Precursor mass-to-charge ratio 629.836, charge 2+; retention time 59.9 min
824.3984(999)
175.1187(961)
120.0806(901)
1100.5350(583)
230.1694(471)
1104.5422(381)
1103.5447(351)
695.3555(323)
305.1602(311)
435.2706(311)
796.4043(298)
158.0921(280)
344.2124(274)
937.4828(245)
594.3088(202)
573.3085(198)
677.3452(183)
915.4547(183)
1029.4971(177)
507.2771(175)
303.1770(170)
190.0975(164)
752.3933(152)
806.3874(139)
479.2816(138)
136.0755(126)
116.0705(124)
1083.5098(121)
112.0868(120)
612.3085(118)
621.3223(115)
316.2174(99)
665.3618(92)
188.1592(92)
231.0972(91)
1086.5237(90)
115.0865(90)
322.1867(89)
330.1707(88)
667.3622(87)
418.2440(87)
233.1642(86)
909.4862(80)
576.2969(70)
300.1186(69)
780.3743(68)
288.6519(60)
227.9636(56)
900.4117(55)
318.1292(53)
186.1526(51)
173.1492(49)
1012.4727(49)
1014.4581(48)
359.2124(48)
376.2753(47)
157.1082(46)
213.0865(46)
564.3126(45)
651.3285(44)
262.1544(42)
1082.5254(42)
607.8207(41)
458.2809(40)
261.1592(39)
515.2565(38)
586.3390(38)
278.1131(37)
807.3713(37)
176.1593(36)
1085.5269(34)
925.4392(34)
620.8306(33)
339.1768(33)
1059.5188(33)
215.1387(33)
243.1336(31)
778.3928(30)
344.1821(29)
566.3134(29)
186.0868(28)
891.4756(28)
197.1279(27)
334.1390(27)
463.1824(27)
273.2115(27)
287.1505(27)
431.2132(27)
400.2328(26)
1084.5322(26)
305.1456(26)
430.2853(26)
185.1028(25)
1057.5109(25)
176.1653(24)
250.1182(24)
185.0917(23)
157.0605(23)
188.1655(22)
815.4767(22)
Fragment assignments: R-NH3 immonium 112.0868, F immonium 120.0806, Y immonium 136.0755, y1-H2O 157.1082, y1-NH3 158.0921, y1 175.1187, TE-H2O internal 213.0865, EL-CO internal 215.1387, whole tag 230.1694, TE internal 231.0972, LF-CO internal 233.1642, EL internal 243.1336, LF internal 261.1592, STE-H2O internal 300.1186, y2-NH3 305.1602, a1 316.2174, STE internal 318.1292, y2 322.1867, TEL internal 344.1821, b1 344.2124, y3-NH3 418.2440, STEL internal 431.2132, y3 435.2706, a2 479.2816, b2 507.2771, y4 564.3126, a3 566.3134, b3-H2O 576.2969, b3 594.3088, precursor-H2O(2+) 620.8306, precursor-NH3(2+) 621.3223, y5 665.3618, a4 667.3622, b4-H2O 677.3452, b4 695.3555, y6 752.3933, a5 796.4043, b5-H2O 806.3874, b5-NH3 807.3713, b5 824.3984, a6 909.4862, y7 915.4547, b6 937.4828
Leading candidate: (+229.16)-NYSTELFR
Probability: 99%
Mods: a TMT 6/10/11-plex tag on the N-terminus
Molecular formula: C54[13C]4H88N13[15N]O17
Calculated monoisotopic mass: 1257.6556 Da
Cleavages seen: 7 of 7
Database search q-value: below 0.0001
Order not shown by the fragments: none

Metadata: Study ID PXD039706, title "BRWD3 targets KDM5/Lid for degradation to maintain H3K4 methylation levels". Sample origin: Drosophila melanogaster. The protease here was trypsin. Which instrument and fragmentation? Orbitrap Fusion and HCD.